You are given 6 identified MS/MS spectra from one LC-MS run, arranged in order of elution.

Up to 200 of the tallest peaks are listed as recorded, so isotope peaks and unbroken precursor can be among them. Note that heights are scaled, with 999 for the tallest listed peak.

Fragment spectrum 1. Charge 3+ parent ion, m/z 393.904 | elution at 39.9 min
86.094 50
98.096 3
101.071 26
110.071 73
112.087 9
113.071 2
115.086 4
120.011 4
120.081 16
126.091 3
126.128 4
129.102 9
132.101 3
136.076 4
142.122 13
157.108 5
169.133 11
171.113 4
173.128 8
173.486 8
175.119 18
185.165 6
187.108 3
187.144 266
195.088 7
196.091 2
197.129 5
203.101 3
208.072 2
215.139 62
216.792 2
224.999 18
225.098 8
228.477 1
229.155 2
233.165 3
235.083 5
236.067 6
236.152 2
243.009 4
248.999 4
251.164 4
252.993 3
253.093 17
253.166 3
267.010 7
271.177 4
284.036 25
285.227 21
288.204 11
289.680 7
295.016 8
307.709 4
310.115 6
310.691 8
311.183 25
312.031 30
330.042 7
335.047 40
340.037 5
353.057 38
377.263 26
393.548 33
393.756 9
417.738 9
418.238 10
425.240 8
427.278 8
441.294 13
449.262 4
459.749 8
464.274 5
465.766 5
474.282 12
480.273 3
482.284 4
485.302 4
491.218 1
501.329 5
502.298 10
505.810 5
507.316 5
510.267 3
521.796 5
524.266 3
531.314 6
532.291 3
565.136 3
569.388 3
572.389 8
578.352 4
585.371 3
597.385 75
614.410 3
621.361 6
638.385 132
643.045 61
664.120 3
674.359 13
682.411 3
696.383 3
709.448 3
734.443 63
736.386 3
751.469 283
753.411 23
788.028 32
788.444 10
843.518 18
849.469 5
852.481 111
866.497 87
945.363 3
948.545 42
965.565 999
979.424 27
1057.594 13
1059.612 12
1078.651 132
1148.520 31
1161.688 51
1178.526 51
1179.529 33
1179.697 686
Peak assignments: 965.57 (y8), 1179.70 (p), 751.47 (y6), 187.14 (a2), 1078.65 (y9), 866.50 (y7), 597.39 (y5-NH3), 110.07 (imm H), 734.44 (y6-NH3), 215.14 (b2), 86.09 (imm L/I), 948.55 (y8-NH3), 253.09 (internal DH), 474.28 (y8-H2O^2), 288.20 (y2), 112.09 (imm R-NH3), 427.28 (y3-NH3), 425.24 (y7-NH3^2), 225.10 (internal DH-CO), 195.09 (internal HG), 310.12 (internal DHG), 531.31 (y9-NH3^2), 197.13 (b2-H2O), 464.27 (internal HGIR), 849.47 (y7-NH3), 307.71 (y5^2), 171.11 (internal GI), 271.18 (y2-NH3), 614.41 (y5), 132.10 (y1), 196.09 (internal HG isotope)
Candidate peptides:
  TLVDHGIRRL	near certain

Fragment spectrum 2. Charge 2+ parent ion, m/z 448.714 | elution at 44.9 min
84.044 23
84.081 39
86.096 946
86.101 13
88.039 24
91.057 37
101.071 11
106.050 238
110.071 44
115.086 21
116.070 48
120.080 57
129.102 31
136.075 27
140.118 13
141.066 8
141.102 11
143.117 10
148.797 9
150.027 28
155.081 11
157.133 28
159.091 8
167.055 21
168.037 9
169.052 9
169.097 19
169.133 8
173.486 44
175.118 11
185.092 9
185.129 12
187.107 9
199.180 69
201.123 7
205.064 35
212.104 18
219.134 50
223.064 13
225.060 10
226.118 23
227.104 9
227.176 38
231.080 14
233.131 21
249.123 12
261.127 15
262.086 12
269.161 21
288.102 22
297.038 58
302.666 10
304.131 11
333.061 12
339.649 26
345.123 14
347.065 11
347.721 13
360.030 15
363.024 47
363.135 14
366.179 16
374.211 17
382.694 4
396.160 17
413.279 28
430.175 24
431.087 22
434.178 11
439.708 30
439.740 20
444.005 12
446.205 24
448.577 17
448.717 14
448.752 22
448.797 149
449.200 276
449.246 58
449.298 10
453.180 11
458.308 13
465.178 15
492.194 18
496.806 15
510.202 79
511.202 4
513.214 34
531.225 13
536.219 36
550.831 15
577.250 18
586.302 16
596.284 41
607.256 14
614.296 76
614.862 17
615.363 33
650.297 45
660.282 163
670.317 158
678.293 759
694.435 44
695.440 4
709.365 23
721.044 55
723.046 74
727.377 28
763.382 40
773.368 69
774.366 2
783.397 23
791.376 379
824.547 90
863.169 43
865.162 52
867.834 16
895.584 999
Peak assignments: 86.10 (imm L/I), 678.29 (b7), 791.38 (b8), 106.05 (y1), 660.28 (b7-H2O), 510.20 (b5), 614.30 (b7-CH4SO), 773.37 (b8-H2O), 120.08 (imm F), 219.13 (y2), 650.30 (a7), 763.38 (a8), 205.06 (internal M(+15.99)G), 439.71 (p-H2O^2), 157.13 (internal AI-CO), 727.38 (b8-CH4SO), 446.21 (b5-CH4SO), 88.04 (y1-H2O), 226.12 (internal GPA), 169.10 (internal PA), 212.10 (internal GGP), 492.19 (b5-H2O), 396.16 (b3), 607.26 (b6), 363.14 (internal TM(+15.99)GG), 185.13 (internal AI), 262.09 (internal M(+15.99)GG), 249.12 (b2), 155.08 (internal GP), 453.18 (b4), 141.10 (internal PA-CO), 201.12 (y2-H2O), 511.20 (b5 isotope), 774.37 (b8-H2O isotope)
Candidate peptides:
  FTM(+15.99)GGPAIS	near certain

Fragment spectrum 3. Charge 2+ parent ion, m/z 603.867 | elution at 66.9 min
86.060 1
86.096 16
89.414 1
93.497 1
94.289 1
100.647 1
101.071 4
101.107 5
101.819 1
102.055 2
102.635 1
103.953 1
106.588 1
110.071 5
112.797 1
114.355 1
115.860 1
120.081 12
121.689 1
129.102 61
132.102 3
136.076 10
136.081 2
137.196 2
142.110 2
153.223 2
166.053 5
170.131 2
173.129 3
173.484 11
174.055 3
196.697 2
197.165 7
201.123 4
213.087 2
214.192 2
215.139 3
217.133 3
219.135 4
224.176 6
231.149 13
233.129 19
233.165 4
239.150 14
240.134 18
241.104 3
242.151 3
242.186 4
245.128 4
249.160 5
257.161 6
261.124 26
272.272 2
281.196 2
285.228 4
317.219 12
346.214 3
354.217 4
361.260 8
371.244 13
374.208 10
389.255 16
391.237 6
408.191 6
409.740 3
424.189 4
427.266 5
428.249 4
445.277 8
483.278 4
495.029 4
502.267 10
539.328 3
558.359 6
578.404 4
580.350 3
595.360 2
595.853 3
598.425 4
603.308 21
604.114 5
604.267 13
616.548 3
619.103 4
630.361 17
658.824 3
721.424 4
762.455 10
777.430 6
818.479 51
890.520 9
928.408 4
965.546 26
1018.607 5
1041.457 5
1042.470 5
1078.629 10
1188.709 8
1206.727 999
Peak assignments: 1206.73 (p), 818.48 (y7), 965.55 (y8), 389.26 (b3), 86.10 (imm L/I), 371.24 (b3-H2O), 120.08 (imm F), 317.22 (y3), 1078.63 (y9), 136.08 (imm Y), 762.46 (b6), 890.52 (b7), 361.26 (a3), 445.28 (y4), 558.36 (y5), 224.18 (b2-H2O), 427.27 (y4-H2O), 1018.61 (b8), 101.11 (a1), 242.19 (b2), 101.07 (imm Q), 483.28 (y8^2), 428.25 (y4-NH3), 721.42 (y6), 132.10 (y1), 409.74 (y7^2), 214.19 (a2)
Candidate peptides:
  KLFPYIQKGL	very likely

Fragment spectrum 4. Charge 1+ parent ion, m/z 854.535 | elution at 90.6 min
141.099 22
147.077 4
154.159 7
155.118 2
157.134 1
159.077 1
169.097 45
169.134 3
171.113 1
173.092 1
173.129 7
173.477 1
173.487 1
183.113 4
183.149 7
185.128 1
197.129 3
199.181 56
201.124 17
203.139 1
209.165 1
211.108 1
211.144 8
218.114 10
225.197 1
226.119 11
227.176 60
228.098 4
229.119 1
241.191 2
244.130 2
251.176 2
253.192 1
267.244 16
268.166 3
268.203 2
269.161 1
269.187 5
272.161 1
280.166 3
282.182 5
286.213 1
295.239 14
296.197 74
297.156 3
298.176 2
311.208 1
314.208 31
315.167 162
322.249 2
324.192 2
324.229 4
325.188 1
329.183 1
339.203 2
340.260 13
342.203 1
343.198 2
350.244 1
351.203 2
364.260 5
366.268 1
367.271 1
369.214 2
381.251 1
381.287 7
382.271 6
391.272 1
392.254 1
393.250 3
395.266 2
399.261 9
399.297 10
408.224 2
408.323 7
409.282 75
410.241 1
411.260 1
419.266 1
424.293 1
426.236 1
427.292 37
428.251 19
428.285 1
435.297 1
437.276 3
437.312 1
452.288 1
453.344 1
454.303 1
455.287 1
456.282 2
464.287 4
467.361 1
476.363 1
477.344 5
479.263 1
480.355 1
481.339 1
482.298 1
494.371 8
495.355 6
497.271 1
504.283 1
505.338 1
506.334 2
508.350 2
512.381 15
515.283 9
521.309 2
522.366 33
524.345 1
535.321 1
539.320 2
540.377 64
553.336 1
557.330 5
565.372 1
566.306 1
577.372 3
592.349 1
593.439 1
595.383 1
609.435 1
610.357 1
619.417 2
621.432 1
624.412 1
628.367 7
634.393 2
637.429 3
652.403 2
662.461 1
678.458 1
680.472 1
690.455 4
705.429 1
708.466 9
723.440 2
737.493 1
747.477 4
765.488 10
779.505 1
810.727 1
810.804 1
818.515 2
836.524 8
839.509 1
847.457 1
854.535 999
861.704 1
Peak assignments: 854.54 (p), 315.17 (y4), 409.28 (b4-H2O), 296.20 (internal LLS-H2O), 540.38 (b5), 227.18 (b2), 199.18 (a2), 169.10 (internal PA), 427.29 (b4), 522.37 (b5-H2O), 314.21 (internal LLS), 428.25 (y5), 201.12 (internal LS), 512.38 (a5), 340.26 (b3), 226.12 (internal PAG), 218.11 (y3), 399.30 (a4), 765.49 (b8), 515.28 (y6), 708.47 (b7), 211.14 (internal LP), 836.52 (p-H2O), 183.15 (internal LP-CO), 628.37 (y7), 173.13 (internal LS-CO), 282.18 (internal LPA), 690.46 (b7-H2O), 747.48 (b8-H2O), 147.08 (y2), 183.11 (internal LS-H2O), 637.43 (b6), 297.16 (y4-H2O), 280.17 (internal SLP-H2O), 723.44 (y8-H2O), 298.18 (internal SLP), 619.42 (b6-H2O), 339.20 (internal LPAG), 369.21 (internal SLPA), 411.26 (internal LSLP), 610.36 (y7-H2O), 609.44 (a6), 680.47 (a7), 737.49 (a8), 497.27 (y6-H2O)
Candidate peptides:
  LLLSLPAGA	near certain

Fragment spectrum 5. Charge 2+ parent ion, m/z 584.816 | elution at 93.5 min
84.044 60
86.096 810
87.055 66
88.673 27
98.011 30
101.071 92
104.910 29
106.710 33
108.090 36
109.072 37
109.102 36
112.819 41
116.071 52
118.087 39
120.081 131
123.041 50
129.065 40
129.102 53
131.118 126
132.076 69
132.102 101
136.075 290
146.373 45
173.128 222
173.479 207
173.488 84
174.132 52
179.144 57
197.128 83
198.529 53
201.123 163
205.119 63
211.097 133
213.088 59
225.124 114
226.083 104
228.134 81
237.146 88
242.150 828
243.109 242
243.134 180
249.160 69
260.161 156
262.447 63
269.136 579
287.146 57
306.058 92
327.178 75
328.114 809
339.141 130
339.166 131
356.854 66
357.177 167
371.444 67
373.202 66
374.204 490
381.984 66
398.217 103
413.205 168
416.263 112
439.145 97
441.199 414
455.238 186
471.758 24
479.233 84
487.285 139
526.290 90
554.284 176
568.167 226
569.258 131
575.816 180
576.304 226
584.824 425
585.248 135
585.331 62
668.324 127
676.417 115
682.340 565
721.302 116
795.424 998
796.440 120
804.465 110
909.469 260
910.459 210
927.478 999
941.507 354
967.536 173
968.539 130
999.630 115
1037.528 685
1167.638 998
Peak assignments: 927.48 (y8), 795.42 (b7), 242.15 (b2), 86.10 (imm L/I), 328.11 (internal PDD), 1037.53 (b9), 682.34 (b6), 374.20 (y3), 441.20 (internal PDDL), 909.47 (b8), 243.11 (internal NQ), 576.30 (p-NH3^2), 910.46 (y8-NH3), 243.13 (y2-NH3), 554.28 (internal PDDLI), 357.18 (y3-NH3), 260.16 (y2), 487.29 (y4), 569.26 (b5), 668.32 (internal PDDLIN), 225.12 (b2-NH3), 132.10 (y1), 101.07 (imm Q), 228.13 (internal IN), 87.06 (imm N), 84.04 (imm Q-NH3), 213.09 (internal PD)
Candidate peptides:
  IQPDDLINQL	near certain

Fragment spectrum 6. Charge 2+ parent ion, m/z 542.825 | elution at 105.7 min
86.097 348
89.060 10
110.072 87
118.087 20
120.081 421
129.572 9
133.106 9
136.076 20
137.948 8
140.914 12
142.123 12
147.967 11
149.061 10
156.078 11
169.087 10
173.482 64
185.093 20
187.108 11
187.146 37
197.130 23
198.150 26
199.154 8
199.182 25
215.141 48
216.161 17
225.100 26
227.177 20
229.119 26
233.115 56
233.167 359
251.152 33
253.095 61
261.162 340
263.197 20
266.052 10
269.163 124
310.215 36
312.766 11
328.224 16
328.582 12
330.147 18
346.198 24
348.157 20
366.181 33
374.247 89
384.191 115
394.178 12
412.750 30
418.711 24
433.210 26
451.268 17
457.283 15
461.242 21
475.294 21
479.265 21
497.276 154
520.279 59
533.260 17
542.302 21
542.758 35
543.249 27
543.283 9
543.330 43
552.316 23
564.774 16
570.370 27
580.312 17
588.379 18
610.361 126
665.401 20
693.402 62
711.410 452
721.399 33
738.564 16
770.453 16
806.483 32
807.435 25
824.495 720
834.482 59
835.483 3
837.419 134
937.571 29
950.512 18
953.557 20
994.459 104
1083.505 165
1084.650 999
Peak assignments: 1084.65 (p), 824.50 (y7), 711.41 (y6), 120.08 (imm F), 233.17 (a2), 86.10 (imm L/I), 261.16 (b2), 497.28 (y4), 610.36 (y5), 269.16 (y2), 384.19 (y3), 374.25 (b3), 110.07 (imm H), 693.40 (y6-H2O), 253.10 (internal DH), 215.14 (internal IT), 187.15 (internal IT-CO), 310.22 (internal LIT-H2O), 366.18 (y3-H2O), 251.15 (y2-H2O), 806.48 (y7-H2O), 412.75 (y7^2), 937.57 (y8), 570.37 (b5-H2O), 225.10 (internal DH-CO), 229.12 (internal LD), 199.18 (internal LI-CO), 197.13 (internal IT-H2O), 479.27 (y4-H2O), 475.29 (b4), 953.56 (b8), 227.18 (internal LI), 588.38 (b5), 328.22 (internal LIT), 457.28 (b4-H2O)
Candidate peptides:
  FLITILDHL	near certain

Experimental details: The biological source of the sample is Homo sapiens. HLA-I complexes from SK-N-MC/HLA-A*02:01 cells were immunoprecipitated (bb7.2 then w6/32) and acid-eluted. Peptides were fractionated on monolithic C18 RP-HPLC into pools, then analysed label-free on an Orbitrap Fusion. Recorded for this sample: run type: fraction series; strain: SK-N-MC expressing HLA-A*02:01; material: cells; health: Ewing sarcoma; treatment: untreated; extract: HLA class I peptides (bb7.2 immunoprecipitation); fraction: 7. Prep note: protease digestion skipped. Recorded on Orbitrap Fusion.